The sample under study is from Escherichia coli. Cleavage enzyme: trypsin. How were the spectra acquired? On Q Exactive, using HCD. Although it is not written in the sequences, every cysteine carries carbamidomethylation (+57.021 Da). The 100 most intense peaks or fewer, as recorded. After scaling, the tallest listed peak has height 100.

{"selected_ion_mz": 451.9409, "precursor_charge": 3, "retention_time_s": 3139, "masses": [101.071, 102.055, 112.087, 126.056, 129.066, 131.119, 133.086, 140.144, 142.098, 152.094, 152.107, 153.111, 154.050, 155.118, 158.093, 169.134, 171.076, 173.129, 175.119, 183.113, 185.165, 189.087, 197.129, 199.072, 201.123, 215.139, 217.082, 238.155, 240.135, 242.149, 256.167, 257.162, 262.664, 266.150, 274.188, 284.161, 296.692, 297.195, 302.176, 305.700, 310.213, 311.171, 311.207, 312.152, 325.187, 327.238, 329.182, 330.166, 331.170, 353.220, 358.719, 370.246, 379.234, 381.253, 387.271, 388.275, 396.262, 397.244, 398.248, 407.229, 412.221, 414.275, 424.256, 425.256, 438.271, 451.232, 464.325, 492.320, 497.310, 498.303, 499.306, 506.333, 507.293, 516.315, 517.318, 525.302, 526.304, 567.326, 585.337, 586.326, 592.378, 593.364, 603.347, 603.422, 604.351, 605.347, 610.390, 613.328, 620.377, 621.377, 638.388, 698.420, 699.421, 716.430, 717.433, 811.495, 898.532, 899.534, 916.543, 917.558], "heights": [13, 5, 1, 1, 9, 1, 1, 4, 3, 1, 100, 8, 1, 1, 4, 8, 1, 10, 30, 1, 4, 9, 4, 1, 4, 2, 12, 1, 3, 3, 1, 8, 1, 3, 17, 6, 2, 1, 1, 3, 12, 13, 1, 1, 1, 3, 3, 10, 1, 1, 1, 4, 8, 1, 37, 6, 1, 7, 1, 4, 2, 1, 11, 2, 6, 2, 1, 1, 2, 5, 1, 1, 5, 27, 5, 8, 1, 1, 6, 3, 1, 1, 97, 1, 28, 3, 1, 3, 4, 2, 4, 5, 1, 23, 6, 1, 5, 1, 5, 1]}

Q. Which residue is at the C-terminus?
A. Arginine, i.e. R.

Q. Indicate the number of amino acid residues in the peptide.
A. Residue count: 12.

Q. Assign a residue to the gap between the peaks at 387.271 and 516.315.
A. It works out to 129.044, which fits glutamate (E) (residue mass 129.043).

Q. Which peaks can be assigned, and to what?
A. 175.119 [y1+ +R] | 274.188 [y2+ +V] | 387.271 [y3+ +L] | 516.315 [y4+ +E] | 603.347 [y5+ +S] | 302.176 [y5++] | 716.430 [y6+ +L] | 358.719 [y6++] | 916.543 [y8+ +SI] | 129.066 [b2+ +GA] | 242.149 [b3+ +L] | 438.271 [b4+ +K[+68.0262]] | 525.302 [b5+ +S] | 638.388 [b6+ +I] | 158.093 [y1-NH3+] | 257.162 [y2-NH3+] | 370.246 [y3-NH3+] | 498.303 [y4-H2O+] | 585.337 [y5-H2O+] | 586.326 [y5-NH3+] | 698.420 [y6-H2O+] | 898.532 [y8-H2O+] | 507.293 [b5-H2O+] | 620.377 [b6-H2O+] | 101.071 [a2+] | 497.310 [a5+] | 610.390 [a6+] | 173.129 [internal SI-CO] | 183.113 [internal SI-H2O] | 189.087 [internal SE-CO] | 199.072 [internal SE-H2O] | 201.123 [internal SI] | 217.082 [internal SE] | 256.167 [internal K[+68.0262]S-CO] | 266.150 [internal K[+68.0262]S-H2O] | 284.161 [internal K[+68.0262]S] | 310.213 [internal LK[+68.0262]] | 330.166 [internal LSE] | 379.234 [internal LK[+68.0262]S-H2O] | 397.244 [internal LK[+68.0262]S] | 102.055 [E immonium] | 112.087 [R-NH3 immonium] | 331.170 [internal LSE 13C] | 388.275 [y3+ 13C] | 398.248 [internal LK[+68.0262]S 13C] | 499.306 [y4-H2O+ 13C] | 517.318 [y4+ 13C] | 526.304 [b5+ 13C] | 604.351 [y5+ 13C] | 621.377 [b6-H2O+ 13C] | 699.421 [y6-H2O+ 13C] | 717.433 [y6+ 13C] | 899.534 [y8-H2O+ 13C]

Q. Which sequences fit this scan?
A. GALK[+68.0262]SILSELVR - near certain, 99%